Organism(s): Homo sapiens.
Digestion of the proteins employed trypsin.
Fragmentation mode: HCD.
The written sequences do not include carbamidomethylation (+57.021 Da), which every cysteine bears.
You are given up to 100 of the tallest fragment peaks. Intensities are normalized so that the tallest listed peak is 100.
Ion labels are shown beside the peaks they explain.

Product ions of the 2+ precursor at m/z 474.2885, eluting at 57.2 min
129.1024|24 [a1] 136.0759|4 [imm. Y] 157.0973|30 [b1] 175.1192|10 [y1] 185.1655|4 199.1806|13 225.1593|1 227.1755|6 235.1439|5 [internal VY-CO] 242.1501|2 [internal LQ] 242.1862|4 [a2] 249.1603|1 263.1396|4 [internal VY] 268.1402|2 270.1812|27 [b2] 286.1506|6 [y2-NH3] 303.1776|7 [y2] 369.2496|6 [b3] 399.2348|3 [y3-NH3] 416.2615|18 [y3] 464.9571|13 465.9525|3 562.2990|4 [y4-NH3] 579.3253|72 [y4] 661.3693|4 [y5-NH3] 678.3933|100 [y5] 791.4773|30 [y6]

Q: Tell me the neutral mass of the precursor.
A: 946.562 Da; that is (m/z − 1.00728) times 2.

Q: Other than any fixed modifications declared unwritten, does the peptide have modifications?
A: Yes, report carbamylation on the N-terminus.

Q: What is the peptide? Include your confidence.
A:
#1 [Carbamyl]-LIVYLQR, confident, 99%

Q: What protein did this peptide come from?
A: Thiamine-triphosphatase (THTPA, Q9BU02), residues 194 to 200.

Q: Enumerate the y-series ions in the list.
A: y1, y2, y3, y4, y5 and y6.

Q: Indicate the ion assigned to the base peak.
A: The peak at m/z 678.3933 belongs to y5, i.e. the last 5 residues (VYLQR), charge 1+.